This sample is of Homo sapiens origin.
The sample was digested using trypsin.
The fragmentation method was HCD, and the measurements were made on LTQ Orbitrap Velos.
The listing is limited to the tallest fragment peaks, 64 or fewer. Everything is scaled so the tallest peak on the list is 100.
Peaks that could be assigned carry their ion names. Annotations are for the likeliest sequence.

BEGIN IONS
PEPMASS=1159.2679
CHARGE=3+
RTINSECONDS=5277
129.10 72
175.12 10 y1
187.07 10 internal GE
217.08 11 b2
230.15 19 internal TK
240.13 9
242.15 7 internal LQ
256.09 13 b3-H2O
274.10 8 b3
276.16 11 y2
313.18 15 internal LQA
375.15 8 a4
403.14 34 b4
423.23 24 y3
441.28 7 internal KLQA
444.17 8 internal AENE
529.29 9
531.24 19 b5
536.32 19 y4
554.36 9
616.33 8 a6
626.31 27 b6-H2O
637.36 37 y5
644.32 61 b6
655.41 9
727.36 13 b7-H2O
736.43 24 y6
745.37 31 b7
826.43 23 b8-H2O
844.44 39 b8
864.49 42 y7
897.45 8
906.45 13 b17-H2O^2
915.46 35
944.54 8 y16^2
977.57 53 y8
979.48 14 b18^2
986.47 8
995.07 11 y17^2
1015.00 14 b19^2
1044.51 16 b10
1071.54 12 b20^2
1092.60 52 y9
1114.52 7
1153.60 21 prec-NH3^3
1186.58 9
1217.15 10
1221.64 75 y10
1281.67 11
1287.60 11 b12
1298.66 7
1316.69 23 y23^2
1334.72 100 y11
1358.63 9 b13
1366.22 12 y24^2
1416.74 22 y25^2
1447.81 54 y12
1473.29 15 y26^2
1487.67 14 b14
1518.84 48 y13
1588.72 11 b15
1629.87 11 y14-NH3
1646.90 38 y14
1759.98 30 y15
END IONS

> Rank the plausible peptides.
1. DTGEKLTVAENEAETKLQAILEDIQVTLFTR (0.99)

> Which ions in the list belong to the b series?
b2, b3, b4, b5, b6, b7, b8, b10, b12, b13, b14, b15, b18, b19 and b20.

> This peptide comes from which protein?
Bifunctional glutamate/proline--tRNA ligase (EPRS1, P07814), residues 1385 to 1415.

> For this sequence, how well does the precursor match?
With a calculated m/z of 1159.2771, the error comes to -7.9 ppm.

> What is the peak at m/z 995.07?
Ion y17^2 is the peak at m/z 995.07: the last 17 residues (TKLQAILEDIQVTLFTR), charge 2+.